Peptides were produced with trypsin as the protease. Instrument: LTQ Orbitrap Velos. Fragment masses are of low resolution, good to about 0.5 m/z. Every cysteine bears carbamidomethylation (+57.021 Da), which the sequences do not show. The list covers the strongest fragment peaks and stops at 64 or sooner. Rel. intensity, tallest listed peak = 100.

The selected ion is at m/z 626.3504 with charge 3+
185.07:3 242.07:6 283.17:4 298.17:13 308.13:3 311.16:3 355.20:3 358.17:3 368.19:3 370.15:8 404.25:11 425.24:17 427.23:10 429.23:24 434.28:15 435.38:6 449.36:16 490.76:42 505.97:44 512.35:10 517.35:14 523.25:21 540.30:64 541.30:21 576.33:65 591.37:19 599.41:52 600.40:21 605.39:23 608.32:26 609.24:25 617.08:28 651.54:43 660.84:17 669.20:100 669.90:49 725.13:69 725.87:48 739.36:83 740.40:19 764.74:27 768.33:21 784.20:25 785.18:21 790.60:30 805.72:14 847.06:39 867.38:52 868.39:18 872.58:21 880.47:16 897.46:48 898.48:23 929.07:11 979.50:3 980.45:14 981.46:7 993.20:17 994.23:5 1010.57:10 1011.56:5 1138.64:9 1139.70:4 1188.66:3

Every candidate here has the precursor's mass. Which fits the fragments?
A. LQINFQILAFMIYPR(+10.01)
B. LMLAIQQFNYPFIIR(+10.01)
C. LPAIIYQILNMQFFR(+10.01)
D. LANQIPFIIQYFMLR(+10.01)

Answer: D, LANQIPFIIQYFMLR(+10.01).

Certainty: 99%
Fragment ions:
298.17 y2
370.15 y5^2
427.23 b4
429.23 y3
434.28 y6^2
449.36 b8^2
490.76 y7^2
505.97 b9^2
512.35 a5
523.25 b5-NH3
540.30 b5
541.30 b5+i
576.33 y4
651.54 b11^2
669.20 y10^2
725.13 b12^2
725.87 y11^2
739.36 y5
740.40 y5+i
790.60 b13^2
847.06 y13^2 or b14^2
867.38 y6
868.39 y6+i
880.47 b8-NH3
897.46 b8
898.48 b8+i
980.45 y7
981.46 y7+i
1010.57 b9
1011.56 b9+i
1138.64 b10
1139.70 b10+i